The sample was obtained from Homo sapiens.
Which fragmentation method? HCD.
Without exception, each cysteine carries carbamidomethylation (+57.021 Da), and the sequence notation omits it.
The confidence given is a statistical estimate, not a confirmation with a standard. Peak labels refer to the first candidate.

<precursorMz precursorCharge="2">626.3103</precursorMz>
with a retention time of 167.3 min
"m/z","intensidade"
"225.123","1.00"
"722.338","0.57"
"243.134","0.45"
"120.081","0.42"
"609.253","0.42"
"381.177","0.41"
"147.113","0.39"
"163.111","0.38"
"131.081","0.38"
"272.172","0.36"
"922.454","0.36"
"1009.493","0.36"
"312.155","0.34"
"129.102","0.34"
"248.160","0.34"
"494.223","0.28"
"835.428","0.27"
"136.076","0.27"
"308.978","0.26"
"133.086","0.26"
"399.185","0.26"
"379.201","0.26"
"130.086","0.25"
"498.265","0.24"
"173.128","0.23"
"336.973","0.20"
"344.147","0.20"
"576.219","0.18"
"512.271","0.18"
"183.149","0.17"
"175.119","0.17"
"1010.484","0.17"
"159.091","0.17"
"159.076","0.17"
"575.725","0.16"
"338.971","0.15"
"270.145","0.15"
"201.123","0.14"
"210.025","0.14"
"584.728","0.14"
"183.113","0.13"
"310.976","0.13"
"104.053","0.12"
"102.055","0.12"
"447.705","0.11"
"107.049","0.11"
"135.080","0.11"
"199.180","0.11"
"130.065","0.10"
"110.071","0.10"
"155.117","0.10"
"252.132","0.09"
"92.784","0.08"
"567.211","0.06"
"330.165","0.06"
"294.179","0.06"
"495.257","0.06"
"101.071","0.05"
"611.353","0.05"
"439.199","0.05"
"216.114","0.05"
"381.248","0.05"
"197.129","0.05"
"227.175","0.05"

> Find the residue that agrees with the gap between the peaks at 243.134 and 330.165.
Spacing 87.031 -> serine (S), residue mass 87.032.

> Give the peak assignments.
225.123 b2-H2O+ | 722.338 y6+ | 243.134 b2+ | 609.253 y5+ | 147.113 y1+ | 922.454 y8+ | 1009.493 y9+ | 312.155 b3-H2O+ | 129.102 y1-H2O+ | 248.160 y2+ | 494.223 y4+ | 835.428 y7+ | 399.185 b4-H2O+ | 379.201 y3+ | 130.086 y1-NH3+ | 173.128 int LS-CO | 344.147 int LDD | 512.271 b5-H2O+ | 201.123 int LS | 183.113 int LS-H2O | 104.053 imm(M) | 102.055 a1+ | 199.180 int LL-CO | 330.165 b3+ | 227.175 int LL

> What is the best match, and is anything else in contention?
1. [Acetyl]-SLSSLLDDMTK (prob. 0.99)

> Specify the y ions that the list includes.
y1, y2, y3, y4, y5, y6, y7, y8 and y9.